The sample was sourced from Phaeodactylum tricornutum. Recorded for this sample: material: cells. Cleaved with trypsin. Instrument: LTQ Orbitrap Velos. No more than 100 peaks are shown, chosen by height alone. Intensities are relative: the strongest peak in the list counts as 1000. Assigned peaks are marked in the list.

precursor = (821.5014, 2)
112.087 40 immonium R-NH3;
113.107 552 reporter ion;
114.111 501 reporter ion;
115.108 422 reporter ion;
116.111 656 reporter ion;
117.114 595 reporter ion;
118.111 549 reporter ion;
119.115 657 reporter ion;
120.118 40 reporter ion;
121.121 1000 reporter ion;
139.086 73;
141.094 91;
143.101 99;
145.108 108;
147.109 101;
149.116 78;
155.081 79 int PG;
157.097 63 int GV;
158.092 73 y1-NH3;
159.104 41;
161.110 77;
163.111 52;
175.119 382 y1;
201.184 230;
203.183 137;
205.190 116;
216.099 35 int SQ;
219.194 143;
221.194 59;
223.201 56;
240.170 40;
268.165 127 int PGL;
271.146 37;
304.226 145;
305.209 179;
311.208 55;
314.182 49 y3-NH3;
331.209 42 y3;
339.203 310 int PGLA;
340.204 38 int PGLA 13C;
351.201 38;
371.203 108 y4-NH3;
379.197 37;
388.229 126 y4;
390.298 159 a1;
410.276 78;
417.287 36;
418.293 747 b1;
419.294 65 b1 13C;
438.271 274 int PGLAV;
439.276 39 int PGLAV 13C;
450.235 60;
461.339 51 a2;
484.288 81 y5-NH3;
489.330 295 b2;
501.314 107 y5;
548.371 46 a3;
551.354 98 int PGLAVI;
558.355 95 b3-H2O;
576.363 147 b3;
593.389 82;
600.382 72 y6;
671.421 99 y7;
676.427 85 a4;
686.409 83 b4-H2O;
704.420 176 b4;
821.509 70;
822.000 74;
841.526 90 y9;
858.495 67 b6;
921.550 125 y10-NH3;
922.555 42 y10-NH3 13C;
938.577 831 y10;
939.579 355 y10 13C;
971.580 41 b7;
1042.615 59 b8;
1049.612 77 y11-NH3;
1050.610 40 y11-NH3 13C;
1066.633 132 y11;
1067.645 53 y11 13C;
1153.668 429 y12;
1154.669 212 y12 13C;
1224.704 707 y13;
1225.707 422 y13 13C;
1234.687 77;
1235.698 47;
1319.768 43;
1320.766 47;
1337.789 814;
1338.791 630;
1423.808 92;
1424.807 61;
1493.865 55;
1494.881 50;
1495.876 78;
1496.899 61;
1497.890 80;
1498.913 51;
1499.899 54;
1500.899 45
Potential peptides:
1) (+304.21)-LASQPGLAVIGGVR: 0.99
Modifications: an iTRAQ 8-plex tag on the N-terminus | Molecular formula: C66[13C]7H128N21[15N]O20 | Monoisotopic mass: 1640.9880 Da | Matched intensity: 73% | Bonds covered: 12 of 13 | From protein: NAD(P)-binding domain-containing protein (PTTT1_LOCUS47184, A0A8J9XBV7) | Protein's organism: Phaeodactylum tricornutum | Stretches of unproven order: G12-V13